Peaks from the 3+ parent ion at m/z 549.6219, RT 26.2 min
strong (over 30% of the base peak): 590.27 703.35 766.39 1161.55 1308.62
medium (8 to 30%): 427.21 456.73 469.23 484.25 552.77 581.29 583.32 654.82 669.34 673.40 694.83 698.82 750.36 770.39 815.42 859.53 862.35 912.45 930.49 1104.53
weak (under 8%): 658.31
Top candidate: LKPFGC[Propionamide]NLLYHDR
Confidence in the match: fairly confident
Not ruled out: none in contention
PTMs: propionamide on C6
Calculated mass: 1645.8399 Da
Backbone bonds with an ion: 8 of 12
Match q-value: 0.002
Neutral mass: 1645.844 Da
Assigned peaks: y3 (427.21), y7-H2O^2 (456.73), y11^3 (469.23), y8^2 (552.77), y9^2 (581.29), y4 (590.27), y10^2 (654.82), y11-NH3^2 (694.83), y5 (703.35), y7 (930.49), y8 (1104.53), y9 (1161.55), y10 (1308.62)

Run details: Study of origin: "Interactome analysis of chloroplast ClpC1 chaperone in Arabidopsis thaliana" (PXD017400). Sample source (organism): Arabidopsis thaliana. Sample conditions: material: rosette leaf, StrepTactin affinity eluate. Protease used: trypsin. What were the spectra measured on? Q Exactive.